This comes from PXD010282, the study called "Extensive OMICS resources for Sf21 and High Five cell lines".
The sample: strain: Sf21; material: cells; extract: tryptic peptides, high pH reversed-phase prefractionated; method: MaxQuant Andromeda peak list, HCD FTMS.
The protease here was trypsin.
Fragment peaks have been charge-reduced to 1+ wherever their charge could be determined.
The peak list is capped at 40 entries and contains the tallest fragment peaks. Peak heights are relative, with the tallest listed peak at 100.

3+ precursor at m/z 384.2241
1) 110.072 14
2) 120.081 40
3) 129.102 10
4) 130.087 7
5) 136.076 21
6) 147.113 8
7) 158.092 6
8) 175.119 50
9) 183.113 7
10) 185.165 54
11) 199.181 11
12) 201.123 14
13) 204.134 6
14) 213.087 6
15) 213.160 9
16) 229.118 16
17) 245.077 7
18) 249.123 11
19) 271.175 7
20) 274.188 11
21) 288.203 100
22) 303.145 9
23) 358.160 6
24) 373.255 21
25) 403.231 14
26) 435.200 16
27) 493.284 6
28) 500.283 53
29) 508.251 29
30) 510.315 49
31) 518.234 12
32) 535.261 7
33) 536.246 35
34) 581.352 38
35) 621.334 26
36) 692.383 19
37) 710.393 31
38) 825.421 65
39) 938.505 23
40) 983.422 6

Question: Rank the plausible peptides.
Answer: VILDEAHVVR
Assignment confidence: 99%
Alternatives: none close

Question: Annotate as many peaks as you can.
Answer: 110.072 is immonium H | 158.092 is y1-NH3 | 175.119 is y1 | 185.165 is a2 | 201.123 is internal LD-CO | 213.160 is b2 | 229.118 is internal LD | 245.077 is internal DE | 274.188 is y2 | 358.160 is internal LDE | 373.255 is y3 | 493.284 is y4-NH3 | 510.315 is y4 | 581.352 is y5 | 692.383 is y6-H2O | 710.393 is y6 | 825.421 is y7 | 938.505 is y8

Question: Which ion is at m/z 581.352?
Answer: m/z 581.352 is due to y5, that is, the last 5 residues (AHVVR), charge 1+.

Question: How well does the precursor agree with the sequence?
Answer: The error is -0.1 ppm relative to the theoretical m/z of 384.2241.

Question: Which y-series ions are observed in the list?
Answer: y1, y2, y3, y4, y5, y6, y7 and y8.